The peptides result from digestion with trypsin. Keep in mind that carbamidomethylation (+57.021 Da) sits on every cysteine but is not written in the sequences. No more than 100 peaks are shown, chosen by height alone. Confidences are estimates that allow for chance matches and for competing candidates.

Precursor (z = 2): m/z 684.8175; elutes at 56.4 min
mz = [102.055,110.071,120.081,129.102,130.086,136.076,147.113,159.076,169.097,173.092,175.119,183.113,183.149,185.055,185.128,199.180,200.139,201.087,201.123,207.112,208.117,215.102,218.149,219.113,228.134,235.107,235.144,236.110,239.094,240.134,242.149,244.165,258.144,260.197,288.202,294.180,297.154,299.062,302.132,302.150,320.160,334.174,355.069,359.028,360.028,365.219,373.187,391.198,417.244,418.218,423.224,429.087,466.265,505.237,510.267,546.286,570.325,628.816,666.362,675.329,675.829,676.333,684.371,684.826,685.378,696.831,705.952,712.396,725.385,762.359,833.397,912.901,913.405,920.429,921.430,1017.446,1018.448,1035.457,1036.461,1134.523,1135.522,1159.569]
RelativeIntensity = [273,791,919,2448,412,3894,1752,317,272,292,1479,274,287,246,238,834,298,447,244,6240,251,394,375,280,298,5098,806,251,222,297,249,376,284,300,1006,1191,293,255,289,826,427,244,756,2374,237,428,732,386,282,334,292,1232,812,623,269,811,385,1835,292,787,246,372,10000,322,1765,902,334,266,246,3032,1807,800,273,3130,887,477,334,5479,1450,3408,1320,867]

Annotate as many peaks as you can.
- imm E, 102.055
- imm Y, 136.076
- internal-SA, 159.076
- y1, 175.119
- a2, 207.112
- a2 iso1, 208.117
- internal-VD, 215.102
- b2, 235.107
- b2 iso1, 236.110
- y2, 288.202
- internal-VDS, 302.132
- b3, 334.174
- y3, 417.244
- y4, 546.286
- y5, 675.329
- y5 iso1, 676.333
- y6, 762.359
- y7, 833.397
- y8, 920.429
- y8 iso1, 921.430
- y9-H2O, 1017.446
- y9-H2O iso1, 1018.448
- y9, 1035.457
- y9 iso1, 1036.461
- y10, 1134.523
- y10 iso1, 1135.522

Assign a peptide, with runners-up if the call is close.
AYVDSASEEEIR
Chance of being right: 99%
Could also be: nothing close

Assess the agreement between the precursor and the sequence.
Error 0.0 ppm vs. calculated m/z 684.8175.

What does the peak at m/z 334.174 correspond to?
The peak at m/z 334.174 is b3: the first 3 residues (AYV), charge 1+.

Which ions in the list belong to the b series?
b2 and b3.